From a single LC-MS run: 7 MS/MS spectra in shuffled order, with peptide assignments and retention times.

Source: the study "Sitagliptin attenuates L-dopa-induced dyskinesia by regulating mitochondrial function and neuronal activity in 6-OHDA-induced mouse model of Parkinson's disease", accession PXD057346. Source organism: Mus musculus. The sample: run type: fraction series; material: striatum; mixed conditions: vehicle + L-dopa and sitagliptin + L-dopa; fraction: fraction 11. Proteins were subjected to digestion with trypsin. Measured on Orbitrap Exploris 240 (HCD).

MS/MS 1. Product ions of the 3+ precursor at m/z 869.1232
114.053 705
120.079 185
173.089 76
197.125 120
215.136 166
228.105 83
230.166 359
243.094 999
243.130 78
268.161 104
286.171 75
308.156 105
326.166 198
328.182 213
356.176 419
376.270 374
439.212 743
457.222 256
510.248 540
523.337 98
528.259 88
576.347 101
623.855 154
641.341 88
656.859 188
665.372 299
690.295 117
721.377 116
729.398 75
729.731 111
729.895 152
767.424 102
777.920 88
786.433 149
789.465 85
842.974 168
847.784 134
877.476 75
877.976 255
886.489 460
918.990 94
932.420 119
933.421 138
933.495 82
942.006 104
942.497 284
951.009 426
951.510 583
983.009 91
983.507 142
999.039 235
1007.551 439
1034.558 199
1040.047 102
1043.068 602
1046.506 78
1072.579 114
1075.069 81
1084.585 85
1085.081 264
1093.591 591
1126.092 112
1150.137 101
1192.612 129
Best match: (ac)-AELTALESLIEM(ox)GFPRGRAEK(tmt) (0.99)
Labelled peaks: [(376.270, "y_1 +K(tmt)"), (576.347, "y_3 +AE"), (789.465, "y_5 +GR"), (623.855, "y_9²⁺"), (983.009, "y_15²⁺"), (1075.069, "y_17²⁺ +AL"), (114.053, "b_1 +(ac)-A"), (243.094, "b_2 +E"), (356.176, "b_3 +L"), (457.222, "b_4 +T"), (528.259, "b_5 +A"), (641.341, "b_6 +L"), (951.009, "y_15-CH4SO²⁺"), (1043.068, "y_17-CH4SO²⁺"), (439.212, "b_4-H2O"), (510.248, "b_5-H2O"), (328.182, "a_3"), (847.784, "p-CH4SO³⁺"), (268.161, "int(LTA-H2O)"), (286.171, "int(LTA)"), (120.079, "immonium F"), (230.166, "cleaved tag"), (951.510, "y_15-CH4SO²⁺ M+1"), (983.507, "y_15²⁺ M+1")]
Recorded at 112.0 min

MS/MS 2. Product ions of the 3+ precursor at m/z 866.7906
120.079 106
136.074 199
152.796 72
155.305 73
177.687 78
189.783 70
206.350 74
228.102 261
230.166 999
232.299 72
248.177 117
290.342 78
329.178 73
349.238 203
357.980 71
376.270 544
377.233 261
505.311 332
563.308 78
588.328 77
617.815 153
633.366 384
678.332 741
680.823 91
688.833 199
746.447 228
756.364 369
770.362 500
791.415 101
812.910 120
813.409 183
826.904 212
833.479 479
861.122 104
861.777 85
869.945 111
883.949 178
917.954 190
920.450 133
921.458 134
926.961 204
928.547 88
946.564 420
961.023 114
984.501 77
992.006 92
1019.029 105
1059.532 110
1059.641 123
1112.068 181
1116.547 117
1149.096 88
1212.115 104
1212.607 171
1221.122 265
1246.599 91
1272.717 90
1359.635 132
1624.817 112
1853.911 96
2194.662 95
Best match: (tmt)-FWDLERGENYILSLQEK(tmt) (0.99)
Labelled peaks: [(376.270, "y_1 +K(tmt)"), (505.311, "y_2 +E"), (633.366, "y_3 +Q"), (746.447, "y_4 +L"), (833.479, "y_5 +S"), (946.564, "y_6 +L"), (1059.641, "y_7 +I"), (961.023, "y_14²⁺"), (377.233, "b_1 +(tmt)-F"), (563.308, "b_2 +W"), (678.332, "b_3 +D"), (791.415, "b_4 +L"), (920.450, "b_5 +E"), (688.833, "b_9²⁺"), (770.362, "b_10²⁺ +Y"), (826.904, "b_11²⁺ +I"), (926.961, "b_13²⁺ +LS"), (928.547, "y_6-H2O"), (1059.532, "b_6-NH3"), (1116.547, "b_7-NH3"), (1359.635, "b_9-NH3"), (917.954, "b_13-H2O²⁺"), (349.238, "a_1"), (861.122, "p-NH3³⁺"), (329.178, "int(SLQ)"), (120.079, "immonium F"), (136.074, "immonium Y"), (230.166, "cleaved tag"), (921.458, "b_5 M+1")]
Recorded at 102.2 min

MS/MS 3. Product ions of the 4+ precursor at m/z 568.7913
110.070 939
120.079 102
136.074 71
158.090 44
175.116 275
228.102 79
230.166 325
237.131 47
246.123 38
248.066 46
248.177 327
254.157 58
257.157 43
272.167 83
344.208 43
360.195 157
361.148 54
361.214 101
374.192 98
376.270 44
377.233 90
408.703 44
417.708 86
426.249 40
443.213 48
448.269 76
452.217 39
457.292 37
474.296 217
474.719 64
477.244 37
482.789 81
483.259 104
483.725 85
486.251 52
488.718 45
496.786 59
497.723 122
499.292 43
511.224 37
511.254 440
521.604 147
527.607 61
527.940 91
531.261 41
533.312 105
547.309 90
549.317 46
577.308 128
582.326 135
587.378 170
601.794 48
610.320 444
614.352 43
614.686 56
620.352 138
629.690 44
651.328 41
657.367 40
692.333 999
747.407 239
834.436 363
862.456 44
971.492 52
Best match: (tmt)-FAEDPRQEVHSC(cam)LLSVR (0.99)
Labelled peaks: [(175.116, "y_1 +R"), (361.214, "y_3 +SV"), (474.296, "y_4 +L"), (587.378, "y_5 +L"), (747.407, "y_6 +C(cam)"), (834.436, "y_7 +S"), (971.492, "y_8 +H"), (486.251, "y_8²⁺"), (527.607, "y_13³⁺"), (377.233, "b_1 +(tmt)-F"), (448.269, "b_2 +A"), (577.308, "b_3 +E"), (692.333, "b_4 +D"), (601.794, "b_8²⁺"), (651.328, "b_9²⁺ +V"), (158.090, "y_1-NH3"), (257.157, "y_2-NH3"), (477.244, "y_8-H2O²⁺"), (549.317, "a_3"), (237.131, "int(VH)"), (248.066, "int(SC(cam))"), (254.157, "int(PR)"), (361.148, "int(SC(cam)L)"), (511.254, "int(PRQE)"), (610.320, "int(PRQEV)"), (110.070, "immonium H"), (120.079, "immonium F"), (230.166, "cleaved tag"), (527.940, "y_13³⁺ M+1")]
Recorded at 56.5 min

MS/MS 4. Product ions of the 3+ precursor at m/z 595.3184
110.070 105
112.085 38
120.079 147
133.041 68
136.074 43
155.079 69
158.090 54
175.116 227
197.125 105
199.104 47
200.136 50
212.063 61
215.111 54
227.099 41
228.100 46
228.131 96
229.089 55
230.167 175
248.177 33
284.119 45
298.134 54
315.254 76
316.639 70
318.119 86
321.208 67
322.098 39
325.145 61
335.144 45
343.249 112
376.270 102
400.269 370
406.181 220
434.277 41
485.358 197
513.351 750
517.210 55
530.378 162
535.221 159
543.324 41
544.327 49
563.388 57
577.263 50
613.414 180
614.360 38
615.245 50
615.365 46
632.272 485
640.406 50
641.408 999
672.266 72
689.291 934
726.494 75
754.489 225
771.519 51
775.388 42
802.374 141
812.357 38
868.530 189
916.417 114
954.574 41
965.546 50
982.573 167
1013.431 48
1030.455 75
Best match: (tmt)-LGLQLNNLGPEAC(cam)R (0.99)
Labelled peaks: [(175.116, "y_1 +R"), (335.144, "y_2 +C(cam)"), (406.181, "y_3 +A"), (535.221, "y_4 +E"), (632.272, "y_5 +P"), (316.639, "y_5²⁺"), (689.291, "y_6 +G"), (802.374, "y_7 +L"), (916.417, "y_8 +N"), (1030.455, "y_9 +N"), (343.249, "b_1 +(tmt)-L"), (400.269, "b_2 +G"), (513.351, "b_3 +L"), (641.408, "b_4 +Q"), (754.489, "b_5 +L"), (868.530, "b_6 +N"), (982.573, "b_7 +N"), (158.090, "y_1-NH3"), (318.119, "y_2-NH3"), (517.210, "y_4-H2O"), (615.245, "y_5-NH3"), (672.266, "y_6-NH3"), (1013.431, "y_9-NH3"), (965.546, "b_7-NH3"), (315.254, "a_1"), (485.358, "a_3"), (613.414, "a_4"), (726.494, "a_5"), (954.574, "a_7"), (155.079, "int(GP)"), (199.104, "int(PE-CO)"), (200.136, "int(LN-CO)"), (227.099, "int(PE)"), (228.131, "int(LN)"), (229.089, "int(NN)"), (284.119, "int(GPE)"), (298.134, "int(PEA)"), (112.085, "immonium R-NH3"), (133.041, "immonium C(cam)"), (230.167, "cleaved tag")]
Recorded at 74.2 min

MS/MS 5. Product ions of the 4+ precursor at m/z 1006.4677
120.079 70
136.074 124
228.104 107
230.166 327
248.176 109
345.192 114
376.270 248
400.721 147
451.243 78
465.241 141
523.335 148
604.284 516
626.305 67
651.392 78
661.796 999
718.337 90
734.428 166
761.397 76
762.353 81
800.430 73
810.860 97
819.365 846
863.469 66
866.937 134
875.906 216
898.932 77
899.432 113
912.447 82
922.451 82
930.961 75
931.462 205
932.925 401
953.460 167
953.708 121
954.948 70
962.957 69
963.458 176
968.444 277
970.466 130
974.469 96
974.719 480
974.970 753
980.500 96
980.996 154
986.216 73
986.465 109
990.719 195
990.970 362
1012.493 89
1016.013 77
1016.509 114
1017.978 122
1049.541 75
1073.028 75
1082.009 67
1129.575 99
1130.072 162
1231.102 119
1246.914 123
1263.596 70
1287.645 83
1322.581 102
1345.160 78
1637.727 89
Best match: (tmt)-DALRDEYDDLSDLNAVQM(ox)ESVREWEM(ox)QFK(tmt) (0.99)
Labelled peaks: [(376.270, "y_1 +K(tmt)"), (523.335, "y_2 +F"), (651.392, "y_3 +Q"), (345.192, "b_1 +(tmt)-D"), (800.430, "b_5"), (400.721, "b_5²⁺"), (465.241, "b_6²⁺ +E"), (604.284, "b_8²⁺ +YD"), (1322.581, "b_9 +D"), (661.796, "b_9²⁺"), (718.337, "b_10²⁺ +L"), (1637.727, "b_12 +SD"), (819.365, "b_12²⁺"), (875.906, "b_13²⁺ +L"), (932.925, "b_14²⁺ +N"), (968.444, "b_15²⁺ +A"), (1017.978, "b_16²⁺ +V"), (1082.009, "b_17²⁺ +Q"), (734.428, "y_4-CH4SO"), (863.469, "y_5-CH4SO"), (1049.541, "y_6-CH4SO"), (912.447, "b_6-NH3"), (810.860, "b_12-NH3²⁺"), (120.079, "immonium F"), (136.074, "immonium Y"), (230.166, "cleaved tag")]
Recorded at 101.1 min

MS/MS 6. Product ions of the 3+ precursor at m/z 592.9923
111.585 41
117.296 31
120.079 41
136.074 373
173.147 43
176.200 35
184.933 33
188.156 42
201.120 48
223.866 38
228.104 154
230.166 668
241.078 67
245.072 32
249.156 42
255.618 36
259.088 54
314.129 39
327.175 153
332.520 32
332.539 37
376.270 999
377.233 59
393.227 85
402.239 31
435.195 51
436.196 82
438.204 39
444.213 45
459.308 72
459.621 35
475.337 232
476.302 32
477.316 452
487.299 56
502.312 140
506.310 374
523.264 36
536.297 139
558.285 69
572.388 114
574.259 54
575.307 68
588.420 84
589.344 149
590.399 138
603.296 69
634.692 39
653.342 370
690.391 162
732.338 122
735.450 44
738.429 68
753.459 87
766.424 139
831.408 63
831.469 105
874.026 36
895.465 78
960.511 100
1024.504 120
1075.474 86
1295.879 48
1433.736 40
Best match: (tmt)-YLM(ox)IEEYLTK(tmt) (0.99)
Labelled peaks: [(376.270, "y_1 +K(tmt)"), (477.316, "y_2 +T"), (590.399, "y_3 +L"), (753.459, "y_4 +Y"), (377.233, "y_4²⁺"), (393.227, "b_1 +(tmt)-Y"), (506.310, "b_2 +L"), (653.342, "b_3 +M(ox)"), (766.424, "b_4 +I"), (895.465, "b_5 +E"), (1024.504, "b_6 +E"), (459.308, "y_2-H2O"), (572.388, "y_3-H2O"), (735.450, "y_4-H2O"), (589.344, "b_3-CH4SO"), (831.469, "b_5-CH4SO"), (960.511, "b_6-CH4SO"), (738.429, "a_4"), (241.078, "int(EE-H2O)"), (259.088, "int(EE)"), (136.074, "immonium Y"), (230.166, "cleaved tag")]
Recorded at 93.1 min

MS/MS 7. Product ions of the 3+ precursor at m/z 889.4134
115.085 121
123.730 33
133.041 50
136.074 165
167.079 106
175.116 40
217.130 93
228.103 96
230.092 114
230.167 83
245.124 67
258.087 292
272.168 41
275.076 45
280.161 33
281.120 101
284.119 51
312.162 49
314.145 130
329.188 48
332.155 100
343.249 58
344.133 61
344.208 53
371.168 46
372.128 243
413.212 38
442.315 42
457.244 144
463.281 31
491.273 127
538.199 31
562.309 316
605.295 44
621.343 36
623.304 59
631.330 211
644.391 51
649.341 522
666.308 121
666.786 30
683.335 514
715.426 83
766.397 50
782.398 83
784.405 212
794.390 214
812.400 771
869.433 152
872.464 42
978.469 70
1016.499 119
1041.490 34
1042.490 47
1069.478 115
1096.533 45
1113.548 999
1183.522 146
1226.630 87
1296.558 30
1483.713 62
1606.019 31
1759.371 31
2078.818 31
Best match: (tmt)-NFASYPC(cam)NPC(cam)LPFSVPEGAGPR (0.99)
Labelled peaks: [(175.116, "y_1 +R"), (272.168, "y_2 +P"), (329.188, "y_3 +G"), (457.244, "y_5 +GA"), (683.335, "y_7 +PE"), (782.398, "y_8 +V"), (869.433, "y_9 +S"), (1016.499, "y_10 +F"), (1113.548, "y_11 +P"), (1226.630, "y_12 +L"), (1483.713, "y_14 +PC(cam)"), (344.208, "b_1 +(tmt)-N"), (491.273, "b_2 +F"), (562.309, "b_3 +A"), (649.341, "b_4 +S"), (812.400, "b_5 +Y"), (1069.478, "b_7 +PC(cam)"), (1183.522, "b_8 +N"), (312.162, "y_3-NH3"), (666.308, "y_7-NH3"), (1096.533, "y_11-NH3"), (631.330, "b_4-H2O"), (794.390, "b_5-H2O"), (463.281, "a_2"), (621.343, "a_4"), (784.405, "a_5"), (1041.490, "a_7"), (217.130, "int(PF-CO)"), (230.092, "int(PC(cam)-CO)"), (245.124, "int(PF)"), (258.087, "int(PC(cam))"), (275.076, "int(C(cam)N)"), (284.119, "int(PEG)"), (314.145, "int(PFS-H2O)"), (332.155, "int(PFS)"), (371.168, "int(PC(cam)L)"), (372.128, "int(PC(cam)N)"), (133.041, "immonium C(cam)"), (136.074, "immonium Y"), (230.167, "cleaved tag")]
Recorded at 90.8 min